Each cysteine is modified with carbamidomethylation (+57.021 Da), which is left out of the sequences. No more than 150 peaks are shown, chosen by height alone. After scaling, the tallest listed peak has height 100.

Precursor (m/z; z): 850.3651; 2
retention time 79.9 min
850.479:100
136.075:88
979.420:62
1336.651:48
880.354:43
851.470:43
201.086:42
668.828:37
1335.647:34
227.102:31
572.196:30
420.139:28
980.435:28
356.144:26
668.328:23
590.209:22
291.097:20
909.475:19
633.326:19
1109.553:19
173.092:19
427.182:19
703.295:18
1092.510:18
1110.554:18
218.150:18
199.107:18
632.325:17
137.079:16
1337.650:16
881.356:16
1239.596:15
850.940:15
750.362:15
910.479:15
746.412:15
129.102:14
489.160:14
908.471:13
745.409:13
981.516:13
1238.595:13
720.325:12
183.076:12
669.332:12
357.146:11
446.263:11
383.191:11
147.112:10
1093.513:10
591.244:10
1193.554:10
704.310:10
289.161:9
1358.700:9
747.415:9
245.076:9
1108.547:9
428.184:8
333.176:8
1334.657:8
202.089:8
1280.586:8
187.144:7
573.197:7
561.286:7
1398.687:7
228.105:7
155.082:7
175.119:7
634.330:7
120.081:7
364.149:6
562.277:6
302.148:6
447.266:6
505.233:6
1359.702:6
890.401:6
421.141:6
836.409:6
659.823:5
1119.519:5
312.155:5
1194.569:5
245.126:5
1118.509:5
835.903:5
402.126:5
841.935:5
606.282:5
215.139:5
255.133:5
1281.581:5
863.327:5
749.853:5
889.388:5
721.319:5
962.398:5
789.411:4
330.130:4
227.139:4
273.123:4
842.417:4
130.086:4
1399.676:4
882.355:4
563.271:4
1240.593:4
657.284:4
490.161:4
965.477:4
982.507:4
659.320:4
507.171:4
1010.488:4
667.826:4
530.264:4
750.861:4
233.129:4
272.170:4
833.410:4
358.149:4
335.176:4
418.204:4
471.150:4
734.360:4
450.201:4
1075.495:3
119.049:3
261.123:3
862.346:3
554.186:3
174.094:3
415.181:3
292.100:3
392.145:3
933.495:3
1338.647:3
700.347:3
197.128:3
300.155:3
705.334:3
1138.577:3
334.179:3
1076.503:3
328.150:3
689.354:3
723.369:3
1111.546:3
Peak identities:
979.420 y9
880.354 y8
420.139 b3
590.209 b5-H2O
291.097 b2
703.295 b6-H2O
1092.510 y10
881.356 y8 M+1
489.160 b4-H2O
720.325 y7
1093.513 y10 M+1
1193.554 y11
289.161 y3
1280.586 y12
175.119 y1
120.081 F immonium
505.233 y5
421.141 b3 M+1
402.126 b3-H2O
606.282 y6
1281.581 y12 M+1
863.327 y8-NH3
962.398 b8-H2O
882.355 y8 M+2
490.161 b4-H2O M+1
507.171 b4
418.204 y4
862.346 y8-H2O
292.100 b2 M+1
392.145 a3
Match: [Formyl]-FDESTIVCNTSEGGR
Est. probability: 80%
Alternatives: anything else, 20%
Precursor neutral mass: 1698.716 Da

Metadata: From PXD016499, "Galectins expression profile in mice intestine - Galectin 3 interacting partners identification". The material is from Mus musculus. Protein digestion was performed with trypsin. Fragmentation method: HCD.